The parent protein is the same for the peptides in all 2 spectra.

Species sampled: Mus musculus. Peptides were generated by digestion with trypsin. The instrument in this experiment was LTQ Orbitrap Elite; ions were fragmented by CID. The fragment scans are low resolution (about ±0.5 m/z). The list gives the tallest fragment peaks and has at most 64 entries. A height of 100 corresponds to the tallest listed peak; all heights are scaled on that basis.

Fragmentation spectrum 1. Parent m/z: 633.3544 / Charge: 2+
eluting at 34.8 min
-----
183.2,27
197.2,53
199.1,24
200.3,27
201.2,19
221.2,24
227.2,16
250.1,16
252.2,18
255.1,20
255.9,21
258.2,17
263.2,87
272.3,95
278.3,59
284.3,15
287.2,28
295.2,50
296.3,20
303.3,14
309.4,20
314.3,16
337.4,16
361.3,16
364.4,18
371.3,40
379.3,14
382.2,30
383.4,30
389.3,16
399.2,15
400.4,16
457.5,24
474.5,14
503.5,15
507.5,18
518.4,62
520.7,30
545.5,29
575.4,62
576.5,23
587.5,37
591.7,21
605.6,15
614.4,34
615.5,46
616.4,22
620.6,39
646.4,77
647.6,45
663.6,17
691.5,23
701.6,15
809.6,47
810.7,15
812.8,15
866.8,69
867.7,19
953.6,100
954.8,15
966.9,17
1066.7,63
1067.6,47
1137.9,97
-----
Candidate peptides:
1) KAISGYAGFVPR, 0.99
Fragment assignments: 272.3 y2 | 371.3 y3 | 518.4 y4 | 575.4 y5 | 646.4 y6 | 809.6 y7 | 866.8 y8 | 953.6 y9 | 1066.7 y10 | 1137.9 y11 | 200.3 b2 | 400.4 b4 | 457.5 b5 | 620.6 b6 | 691.5 b7 | 183.2 b2-NH3 | 382.2 b4-H2O | 576.5 y5 isotope | 810.7 y7 isotope | 867.7 y8 isotope | 954.8 y9 isotope | 1067.6 y10 isotope

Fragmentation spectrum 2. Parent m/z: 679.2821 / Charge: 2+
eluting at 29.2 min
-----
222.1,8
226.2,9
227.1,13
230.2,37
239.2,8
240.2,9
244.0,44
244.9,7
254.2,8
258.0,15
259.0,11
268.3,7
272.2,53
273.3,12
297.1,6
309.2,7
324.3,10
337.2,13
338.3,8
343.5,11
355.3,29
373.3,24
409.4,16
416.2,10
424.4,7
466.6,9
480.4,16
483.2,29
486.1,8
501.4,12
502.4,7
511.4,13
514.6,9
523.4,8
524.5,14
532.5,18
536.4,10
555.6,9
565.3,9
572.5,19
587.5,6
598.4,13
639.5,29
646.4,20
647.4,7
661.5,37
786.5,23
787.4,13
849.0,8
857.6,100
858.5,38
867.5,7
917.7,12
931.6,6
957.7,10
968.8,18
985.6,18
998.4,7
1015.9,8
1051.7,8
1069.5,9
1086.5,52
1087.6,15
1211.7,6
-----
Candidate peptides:
1) DGVTQAM[Oxidation]DDFDK, 0.99
Fragment assignments: 409.4 y3 | 524.5 y4 | 639.5 y5 | 786.5 y6 | 857.6 y7 | 985.6 y8 | 1086.5 y9 | 272.2 b3 | 373.3 b4 | 501.4 b5 | 572.5 b6 | 1211.7 b11 | 254.2 b3-H2O | 355.3 b4-H2O | 931.6 b9-H2O | 787.4 y6 isotope | 858.5 y7 isotope | 1087.6 y9 isotope

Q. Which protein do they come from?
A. Ciliary microtubule inner protein 2A (Cimip2a, Q9D4K5).

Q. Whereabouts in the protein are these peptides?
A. KAISGYAGFVPR (216-227), DGVTQAMDDFDK (238-249).

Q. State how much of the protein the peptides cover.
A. 8% (24 of 319 residues).